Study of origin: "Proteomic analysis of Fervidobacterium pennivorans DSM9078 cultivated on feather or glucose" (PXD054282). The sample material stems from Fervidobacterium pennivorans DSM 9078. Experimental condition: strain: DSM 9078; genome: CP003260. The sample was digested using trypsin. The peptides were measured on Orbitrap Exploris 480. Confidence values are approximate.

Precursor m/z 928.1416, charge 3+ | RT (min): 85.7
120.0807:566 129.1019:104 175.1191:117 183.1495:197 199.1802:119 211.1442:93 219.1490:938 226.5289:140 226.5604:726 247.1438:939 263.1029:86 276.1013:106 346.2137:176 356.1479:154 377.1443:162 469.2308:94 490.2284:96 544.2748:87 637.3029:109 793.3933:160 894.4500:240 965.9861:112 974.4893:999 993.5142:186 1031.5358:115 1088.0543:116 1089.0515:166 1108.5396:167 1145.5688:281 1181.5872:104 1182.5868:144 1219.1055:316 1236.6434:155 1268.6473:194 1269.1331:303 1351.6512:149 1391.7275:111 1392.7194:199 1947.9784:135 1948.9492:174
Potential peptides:
* FVVFDNIPEELKDKDVTGVFNNSR	secure
Modifications: none
Formula: C125H192N32O40
Calculated monoisotopic mass: 2781.3974 Da
Explained intensity: 73%
Cleavages seen: 14 of 23
Protein match: UDP-N-acetylmuramyl-tripeptide synthetase (murE, H9UAV4)
Organism: Fervidobacterium pennivorans
Observed mass: 2781.403 Da
Labelled peaks: 974.4893 is y17²⁺; 247.1438 is b2; 219.1490 is a2; 120.0807 is Imm-F; 1219.1055 is y21²⁺; 1145.5688 is y20²⁺; 894.4500 is y8; 183.1495 is int(IP-CO); 1268.6473 is y22²⁺; 993.5142 is y9; 346.2137 is b3; 1108.5396 is y10; 377.1443 is int(FDN); 793.3933 is y7; 1236.6434 is y11; 356.1479 is int(PEE); 1351.6512 is y12; 1947.9784 is y17; 175.1191 is y1; 1088.0543 is y19²⁺; 965.9861 is y17-NH3²⁺; 637.3029 is y5; 490.2284 is y4; 469.2308 is int(IPEE); 211.1442 is int(IP); 263.1029 is int(FD)